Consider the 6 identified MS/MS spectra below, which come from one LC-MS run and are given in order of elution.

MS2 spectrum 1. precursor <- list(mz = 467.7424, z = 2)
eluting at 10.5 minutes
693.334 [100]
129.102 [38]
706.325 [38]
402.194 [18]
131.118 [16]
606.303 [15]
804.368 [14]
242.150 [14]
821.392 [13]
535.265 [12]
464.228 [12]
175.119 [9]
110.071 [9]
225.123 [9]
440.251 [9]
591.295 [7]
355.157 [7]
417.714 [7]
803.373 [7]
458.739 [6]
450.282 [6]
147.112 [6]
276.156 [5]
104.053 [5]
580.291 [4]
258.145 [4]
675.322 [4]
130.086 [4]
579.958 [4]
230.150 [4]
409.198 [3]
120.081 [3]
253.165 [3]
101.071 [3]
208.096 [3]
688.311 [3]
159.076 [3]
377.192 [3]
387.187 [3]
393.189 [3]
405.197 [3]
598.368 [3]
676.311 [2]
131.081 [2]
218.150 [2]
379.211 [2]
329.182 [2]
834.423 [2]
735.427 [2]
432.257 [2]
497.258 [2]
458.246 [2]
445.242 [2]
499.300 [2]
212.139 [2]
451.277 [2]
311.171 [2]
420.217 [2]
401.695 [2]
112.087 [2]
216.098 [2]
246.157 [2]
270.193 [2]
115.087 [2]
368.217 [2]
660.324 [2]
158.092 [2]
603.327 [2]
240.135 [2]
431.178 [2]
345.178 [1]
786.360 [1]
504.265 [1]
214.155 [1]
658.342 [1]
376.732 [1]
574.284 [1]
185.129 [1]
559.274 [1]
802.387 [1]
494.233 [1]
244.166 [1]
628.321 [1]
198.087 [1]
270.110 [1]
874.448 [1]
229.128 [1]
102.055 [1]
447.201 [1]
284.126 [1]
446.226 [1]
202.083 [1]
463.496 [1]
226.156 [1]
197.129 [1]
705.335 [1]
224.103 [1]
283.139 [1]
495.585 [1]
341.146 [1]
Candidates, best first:
  IQSAASMAR (prob. 99%)
Error: +0.1 ppm | Order not fixed by the main ion series: none
Identified fragments:
693.334: y7
402.194: y8-H2O++
606.303: y6
804.368: y8-NH3
242.150: b2
821.392: y8
535.265: y5
464.228: y4
175.119: y1
225.123: b2-NH3
458.739: precursor-H2O++
104.053: M immonium
675.322: y7-H2O
101.071: Q immonium
159.076: SA internal
377.192: y3
676.311: y7-NH3
131.081: SA-CO internal
329.182: b3
311.171: b3-H2O
112.087: R-NH3 immonium
216.098: QS internal
246.157: y2
158.092: y1-NH3
214.155: a2
198.087: QS-H2O internal
229.128: y2-NH3
447.201: y4-NH3
224.103: y4-NH3++

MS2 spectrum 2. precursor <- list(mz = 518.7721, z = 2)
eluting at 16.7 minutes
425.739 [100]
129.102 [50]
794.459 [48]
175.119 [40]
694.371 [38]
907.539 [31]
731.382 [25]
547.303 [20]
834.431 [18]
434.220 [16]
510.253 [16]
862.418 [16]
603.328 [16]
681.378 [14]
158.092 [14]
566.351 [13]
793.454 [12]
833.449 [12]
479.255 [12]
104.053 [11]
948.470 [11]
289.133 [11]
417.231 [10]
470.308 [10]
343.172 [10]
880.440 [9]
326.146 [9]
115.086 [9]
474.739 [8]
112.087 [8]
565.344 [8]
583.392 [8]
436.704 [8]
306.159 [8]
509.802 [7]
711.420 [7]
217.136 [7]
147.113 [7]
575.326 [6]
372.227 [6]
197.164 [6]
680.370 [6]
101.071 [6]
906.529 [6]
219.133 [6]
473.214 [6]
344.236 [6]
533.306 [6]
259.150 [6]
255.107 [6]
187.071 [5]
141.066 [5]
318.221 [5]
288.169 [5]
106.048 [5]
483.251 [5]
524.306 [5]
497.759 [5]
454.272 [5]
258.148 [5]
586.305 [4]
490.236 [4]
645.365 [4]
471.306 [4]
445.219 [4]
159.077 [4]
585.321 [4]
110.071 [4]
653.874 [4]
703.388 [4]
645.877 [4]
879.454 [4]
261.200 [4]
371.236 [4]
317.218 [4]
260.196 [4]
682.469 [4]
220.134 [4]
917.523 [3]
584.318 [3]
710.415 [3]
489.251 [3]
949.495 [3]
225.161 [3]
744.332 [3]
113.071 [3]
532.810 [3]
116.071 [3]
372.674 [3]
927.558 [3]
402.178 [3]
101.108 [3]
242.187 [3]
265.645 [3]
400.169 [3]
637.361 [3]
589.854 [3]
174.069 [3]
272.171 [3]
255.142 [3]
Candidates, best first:
  ADRFIQMR (prob. 99%)
Error: +1.2 ppm | Order not fixed by the main ion series: none
Identified fragments:
425.739: y6++
175.119: y1
694.371: y5
731.382: b6
547.303: y4
834.431: a7
434.220: y3
510.253: precursor-NH3++
862.418: b7
603.328: b5
158.092: y1-NH3
833.449: y6-NH3
104.053: M immonium
948.470: y7-NH3
289.133: y2-NH3
343.172: b3
326.146: b3-NH3
474.739: y7-NH3++
112.087: R-NH3 immonium
306.159: y2
575.326: a5
101.071: Q immonium
473.214: b4-NH3
187.071: b2
483.251: y7++
490.236: b4
159.077: a2
703.388: a6

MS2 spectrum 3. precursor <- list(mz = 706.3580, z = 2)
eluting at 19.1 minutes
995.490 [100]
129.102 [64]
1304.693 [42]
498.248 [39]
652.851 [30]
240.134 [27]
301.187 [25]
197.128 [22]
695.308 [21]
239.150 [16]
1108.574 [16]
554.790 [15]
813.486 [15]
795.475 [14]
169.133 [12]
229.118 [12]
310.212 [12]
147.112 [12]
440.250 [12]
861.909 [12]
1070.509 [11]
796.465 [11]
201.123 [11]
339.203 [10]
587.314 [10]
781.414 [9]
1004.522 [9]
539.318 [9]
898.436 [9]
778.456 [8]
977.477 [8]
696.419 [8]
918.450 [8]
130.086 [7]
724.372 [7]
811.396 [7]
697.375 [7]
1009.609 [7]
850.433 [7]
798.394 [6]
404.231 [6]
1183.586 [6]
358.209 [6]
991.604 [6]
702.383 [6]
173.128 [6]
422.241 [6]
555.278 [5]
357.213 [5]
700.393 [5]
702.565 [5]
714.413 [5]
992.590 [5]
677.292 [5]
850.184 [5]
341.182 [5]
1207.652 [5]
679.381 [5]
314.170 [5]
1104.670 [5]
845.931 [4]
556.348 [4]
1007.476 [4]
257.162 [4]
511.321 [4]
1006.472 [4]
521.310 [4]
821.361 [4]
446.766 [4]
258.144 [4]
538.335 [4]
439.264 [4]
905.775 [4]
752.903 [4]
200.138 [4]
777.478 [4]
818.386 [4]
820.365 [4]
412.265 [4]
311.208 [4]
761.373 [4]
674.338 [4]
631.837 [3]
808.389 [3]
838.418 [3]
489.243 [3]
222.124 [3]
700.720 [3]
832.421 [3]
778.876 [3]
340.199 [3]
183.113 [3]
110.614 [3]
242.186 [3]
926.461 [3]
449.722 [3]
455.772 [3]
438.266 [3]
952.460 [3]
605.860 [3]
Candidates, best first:
  VELGSQTYNVSSK (prob. 90%)
Error: +1.7 ppm | Order not fixed by the main ion series: V1-E2, G4-S5, T7-S12
Identified fragments:
995.490: y9-H2O
129.102: y1-H2O
498.248: y9-H2O++
240.134: LGS-H2O internal
229.118: b2
147.112: y1
1070.509: y10
201.123: a2
130.086: y1-NH3
798.394: y7
1183.586: y11
258.144: LGS internal
926.461: y8
Probably mixed in: QKTVVGTVPVLPSSHGTQPGK [z=3] - b2 257.162, y3 301.187, b3 358.209, y6 587.314, b7 714.413, y7 724.372, b8 813.486, y9 898.436, y11 1108.574, y13 1304.693

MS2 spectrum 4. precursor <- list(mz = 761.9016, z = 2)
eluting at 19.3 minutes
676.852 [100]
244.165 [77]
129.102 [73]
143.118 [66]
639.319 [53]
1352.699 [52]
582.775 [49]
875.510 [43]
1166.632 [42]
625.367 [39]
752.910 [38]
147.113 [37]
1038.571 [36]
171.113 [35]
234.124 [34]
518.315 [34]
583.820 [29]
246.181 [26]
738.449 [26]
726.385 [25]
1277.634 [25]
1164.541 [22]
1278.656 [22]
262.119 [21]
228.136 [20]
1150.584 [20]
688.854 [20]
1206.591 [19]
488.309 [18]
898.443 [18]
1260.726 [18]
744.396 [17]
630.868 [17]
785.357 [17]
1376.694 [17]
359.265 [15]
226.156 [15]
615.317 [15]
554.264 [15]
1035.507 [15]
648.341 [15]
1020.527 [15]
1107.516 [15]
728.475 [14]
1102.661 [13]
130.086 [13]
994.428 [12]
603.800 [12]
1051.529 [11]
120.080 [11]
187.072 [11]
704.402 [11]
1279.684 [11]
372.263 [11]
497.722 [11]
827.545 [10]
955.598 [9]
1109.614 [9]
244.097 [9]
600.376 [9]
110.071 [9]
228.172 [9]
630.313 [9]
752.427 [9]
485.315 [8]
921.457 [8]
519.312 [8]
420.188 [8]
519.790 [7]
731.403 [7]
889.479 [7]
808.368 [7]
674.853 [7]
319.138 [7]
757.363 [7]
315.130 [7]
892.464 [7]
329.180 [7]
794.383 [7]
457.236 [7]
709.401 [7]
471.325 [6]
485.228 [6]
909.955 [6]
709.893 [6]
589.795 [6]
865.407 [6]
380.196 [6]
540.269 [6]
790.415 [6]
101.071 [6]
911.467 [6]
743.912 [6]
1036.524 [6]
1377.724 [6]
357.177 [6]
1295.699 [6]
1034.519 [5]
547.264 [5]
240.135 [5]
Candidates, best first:
  AVGEGAYHLHELVK (prob. 99%)
Error: -3.5 ppm | Order not fixed by the main ion series: none
Identified fragments:
676.852: y12++
129.102: y1-H2O
143.118: a2
639.319: b12++
1352.699: y12
582.775: b11++
875.510: y7
1166.632: y10
625.367: y5
147.113: y1
1038.571: y8
171.113: b2
583.820: y10++
246.181: y2
738.449: y6
726.385: y13++
1277.634: b12
1164.541: b11
1278.656: y11-NH3
228.136: b3
688.854: b13++
488.309: y4
898.443: b9
785.357: b8
1376.694: b13
359.265: y3
1035.507: b10
648.341: y11++
130.086: y1-NH3
187.072: GE internal
1109.614: y9
110.071: H immonium
228.172: y2-H2O
630.313: b12-H2O++
519.790: y8++
757.363: a8
315.130: GEGA internal
329.180: a4
380.196: LHE internal
357.177: b4

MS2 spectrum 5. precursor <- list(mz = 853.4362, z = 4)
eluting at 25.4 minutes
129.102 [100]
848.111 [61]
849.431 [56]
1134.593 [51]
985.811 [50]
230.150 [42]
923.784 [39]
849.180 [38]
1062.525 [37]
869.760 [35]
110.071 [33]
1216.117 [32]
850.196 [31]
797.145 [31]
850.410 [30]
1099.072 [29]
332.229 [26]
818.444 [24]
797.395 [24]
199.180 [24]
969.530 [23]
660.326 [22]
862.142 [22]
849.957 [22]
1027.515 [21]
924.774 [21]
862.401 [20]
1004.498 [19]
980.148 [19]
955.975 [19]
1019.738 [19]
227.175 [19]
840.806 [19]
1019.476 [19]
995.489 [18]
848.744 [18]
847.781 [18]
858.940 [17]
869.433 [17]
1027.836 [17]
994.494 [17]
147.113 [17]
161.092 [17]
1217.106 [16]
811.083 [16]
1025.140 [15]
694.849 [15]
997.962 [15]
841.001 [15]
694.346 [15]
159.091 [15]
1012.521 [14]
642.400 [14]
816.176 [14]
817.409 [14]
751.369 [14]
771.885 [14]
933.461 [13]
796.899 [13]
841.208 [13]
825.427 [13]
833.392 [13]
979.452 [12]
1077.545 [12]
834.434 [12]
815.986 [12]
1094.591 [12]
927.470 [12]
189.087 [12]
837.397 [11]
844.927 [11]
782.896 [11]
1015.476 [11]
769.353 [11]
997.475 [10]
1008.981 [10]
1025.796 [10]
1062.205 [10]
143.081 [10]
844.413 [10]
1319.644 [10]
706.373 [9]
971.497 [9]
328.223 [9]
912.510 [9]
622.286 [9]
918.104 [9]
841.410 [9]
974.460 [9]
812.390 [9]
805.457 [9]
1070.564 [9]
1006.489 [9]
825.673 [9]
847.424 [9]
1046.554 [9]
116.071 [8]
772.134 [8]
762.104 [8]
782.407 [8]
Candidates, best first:
  LLTKWYGGMAHELGHGLNLPHNHQTASDGKK (prob. 99%)
Error: +1.6 ppm | Order not fixed by the main ion series: G8-E12, G16-L19, P20-N22, T25-D28, G29-K30
Identified fragments:
129.102: y1-H2O
849.431: precursor-NH3++++ isotope
985.811: y27+++
923.784: y26+++
849.180: precursor-NH3++++
869.760: y25+++ isotope
110.071: H immonium
850.410: y24+++
332.229: y3
199.180: a2
660.326: y12++
955.975: y18++
227.175: b2
858.940: y16++
869.433: y25+++
147.113: y1
694.849: b12++ isotope
694.346: b12++
159.091: W immonium
1012.521: y19++
642.400: b5
817.409: y8-NH3
834.434: y8
927.470: y17++
1062.205: y29+++
1319.644: y12
706.373: y7
971.497: y9
328.223: b3
805.457: b6
1046.554: b19++

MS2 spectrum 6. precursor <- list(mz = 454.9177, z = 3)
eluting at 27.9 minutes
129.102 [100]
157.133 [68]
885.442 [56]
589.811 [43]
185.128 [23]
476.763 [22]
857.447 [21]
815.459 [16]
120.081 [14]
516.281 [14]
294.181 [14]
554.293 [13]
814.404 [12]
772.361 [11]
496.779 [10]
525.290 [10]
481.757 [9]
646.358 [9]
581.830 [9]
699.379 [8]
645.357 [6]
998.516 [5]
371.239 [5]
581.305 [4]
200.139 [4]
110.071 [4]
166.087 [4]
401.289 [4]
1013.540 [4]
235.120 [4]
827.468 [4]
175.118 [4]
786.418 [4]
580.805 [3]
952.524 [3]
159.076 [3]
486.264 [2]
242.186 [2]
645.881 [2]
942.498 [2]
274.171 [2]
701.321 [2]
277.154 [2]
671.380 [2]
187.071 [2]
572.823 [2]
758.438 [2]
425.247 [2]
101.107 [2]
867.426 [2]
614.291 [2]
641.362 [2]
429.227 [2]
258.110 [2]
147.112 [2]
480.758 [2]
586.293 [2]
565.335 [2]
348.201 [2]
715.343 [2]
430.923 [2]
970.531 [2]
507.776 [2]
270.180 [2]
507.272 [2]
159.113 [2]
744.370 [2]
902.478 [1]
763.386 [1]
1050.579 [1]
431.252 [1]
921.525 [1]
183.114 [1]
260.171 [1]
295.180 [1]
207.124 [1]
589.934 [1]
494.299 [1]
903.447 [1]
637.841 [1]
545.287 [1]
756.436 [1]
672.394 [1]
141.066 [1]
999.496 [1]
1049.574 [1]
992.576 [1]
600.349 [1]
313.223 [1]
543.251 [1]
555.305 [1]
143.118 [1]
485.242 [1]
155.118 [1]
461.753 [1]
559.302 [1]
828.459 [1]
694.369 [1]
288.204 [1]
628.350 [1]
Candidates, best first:
  ALADAARETGLKF (prob. 99%)
Error: +0.7 ppm | Order not fixed by the main ion series: A6-E8, T9-L11
Identified fragments:
157.133: a2
589.811: y11++
185.128: b2
120.081: F immonium
294.181: y2
554.293: y10++
496.779: y9++
646.358: y12++
581.305: y11-NH3++
166.087: y1
580.805: y11-H2O++
277.154: y2-NH3
101.107: K immonium
258.110: ADA internal
565.335: y5
921.525: y8
637.841: y12-NH3++
545.287: y10-H2O++
Probably mixed in: AKLPHGLEDLIR [z=3] - y1 175.118, b2 200.139, y2 288.204, b3 313.223, y3 401.289, y5 645.357, y6 758.438, y7 815.459, y8 952.524, y9 1049.574

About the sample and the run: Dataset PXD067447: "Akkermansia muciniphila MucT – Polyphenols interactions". Organism(s): Akkermansia muciniphila ATCC BAA-835. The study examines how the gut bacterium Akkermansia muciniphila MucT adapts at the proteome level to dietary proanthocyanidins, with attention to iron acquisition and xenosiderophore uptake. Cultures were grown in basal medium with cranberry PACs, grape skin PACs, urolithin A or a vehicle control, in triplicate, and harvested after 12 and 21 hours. Digestion enzyme: trypsin. The instrument in this experiment was Orbitrap Exploris 480; ions were fragmented by HCD.